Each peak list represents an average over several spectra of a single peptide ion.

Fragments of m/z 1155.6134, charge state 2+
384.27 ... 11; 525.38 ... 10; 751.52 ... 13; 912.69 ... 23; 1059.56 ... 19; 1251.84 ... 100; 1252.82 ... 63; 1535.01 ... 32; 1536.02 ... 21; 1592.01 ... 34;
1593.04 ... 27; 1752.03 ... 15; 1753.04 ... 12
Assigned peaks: 1251.84 is y12 | 1252.82 is y12 M+1 | 1592.01 is y16 | 1535.01 is y15 | 1593.04 is y16 M+1 | 912.69 is y9 | 1536.02 is y15 M+1 | 1059.56 is b11 | 1752.03 is y17 | 1753.04 is y17 M+1
Top hit: VLGASMC[+57.0215]GPDAPEIIQGIAIAVK 0.60

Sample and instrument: The sample under study is from Zea mays. The data were collected using HCD fragmentation. MS2 resolution: low (0.5 m/z tolerance).